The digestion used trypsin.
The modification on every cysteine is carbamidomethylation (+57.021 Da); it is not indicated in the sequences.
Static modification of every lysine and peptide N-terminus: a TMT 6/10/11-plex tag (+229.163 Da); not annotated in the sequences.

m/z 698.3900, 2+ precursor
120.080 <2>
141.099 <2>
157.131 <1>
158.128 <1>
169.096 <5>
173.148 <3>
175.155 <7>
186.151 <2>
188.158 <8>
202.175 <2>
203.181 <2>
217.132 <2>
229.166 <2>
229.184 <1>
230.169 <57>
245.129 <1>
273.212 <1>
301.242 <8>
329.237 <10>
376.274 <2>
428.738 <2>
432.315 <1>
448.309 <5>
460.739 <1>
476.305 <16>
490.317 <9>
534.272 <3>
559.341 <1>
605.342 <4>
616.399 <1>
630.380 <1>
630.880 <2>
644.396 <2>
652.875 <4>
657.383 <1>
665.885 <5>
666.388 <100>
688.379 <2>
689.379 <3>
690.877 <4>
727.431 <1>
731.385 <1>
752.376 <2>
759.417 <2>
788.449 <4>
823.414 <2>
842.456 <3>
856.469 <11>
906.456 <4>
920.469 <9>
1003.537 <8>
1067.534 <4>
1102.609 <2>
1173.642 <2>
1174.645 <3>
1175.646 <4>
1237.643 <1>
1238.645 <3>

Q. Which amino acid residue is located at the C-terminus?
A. It is lysine (K).

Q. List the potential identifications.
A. VFPAM(ox)DGGK
Conf.: secure, 99%

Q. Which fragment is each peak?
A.
120.08 immonium F
230.17 cleaved tag
301.24 a1
329.24 b1
376.27 y1
428.74 y7-CH4SO++
448.31 a2
460.74 y7++
476.31 b2
490.32 y3
534.27 y8++
605.34 y4
616.40 a4
644.40 b4
666.39 parent-CH4SO++
688.38 y5-CH4SO
689.38 parent-H2O++
727.43 b5-CH4SO
752.38 y5
759.42 y6-CH4SO
823.41 y6
842.46 b6-CH4SO
856.47 y7-CH4SO
906.46 b6
920.47 y7
1003.54 y8-CH4SO
1067.53 y8

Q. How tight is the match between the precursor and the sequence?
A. Compared with the calculated m/z (698.3890), the error amounts to +1.5 ppm.

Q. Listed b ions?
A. b1, b2, b4 and b6.